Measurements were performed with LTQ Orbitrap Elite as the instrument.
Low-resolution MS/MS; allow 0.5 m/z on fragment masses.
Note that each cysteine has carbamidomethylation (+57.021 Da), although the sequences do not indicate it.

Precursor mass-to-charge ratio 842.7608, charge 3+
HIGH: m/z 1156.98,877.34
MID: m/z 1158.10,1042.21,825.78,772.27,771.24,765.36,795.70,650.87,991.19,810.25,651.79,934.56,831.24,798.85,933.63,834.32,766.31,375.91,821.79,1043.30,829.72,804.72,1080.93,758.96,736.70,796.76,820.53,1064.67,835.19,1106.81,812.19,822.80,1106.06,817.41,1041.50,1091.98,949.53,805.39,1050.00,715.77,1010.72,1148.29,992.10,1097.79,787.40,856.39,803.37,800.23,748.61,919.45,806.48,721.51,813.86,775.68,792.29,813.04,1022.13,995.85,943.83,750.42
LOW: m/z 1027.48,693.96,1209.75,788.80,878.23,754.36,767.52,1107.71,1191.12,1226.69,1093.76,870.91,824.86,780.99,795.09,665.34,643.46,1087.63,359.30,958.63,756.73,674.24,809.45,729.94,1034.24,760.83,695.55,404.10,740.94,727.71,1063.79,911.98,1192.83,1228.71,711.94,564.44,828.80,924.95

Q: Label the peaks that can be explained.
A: 375.91 -> y6++, 650.87 -> y11++, 750.42 -> y6, 795.70 -> y13++, 877.34 -> y14++, 933.63 -> y15++, 991.19 -> y16++, 1156.98 -> y19++

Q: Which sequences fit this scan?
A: TLTETDLYCEPPEVQPPPKRR, probability 99%

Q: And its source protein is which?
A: Plexin-B2 (Plxnb2, B2RXS4), residues 1145 to 1165.

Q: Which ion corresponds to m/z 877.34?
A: Peak m/z 877.34 -> y14++: the last 14 residues (YCEPPEVQPPPKRR), charge 2+.

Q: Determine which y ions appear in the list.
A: y6, y11, y13, y14, y15, y16 and y19.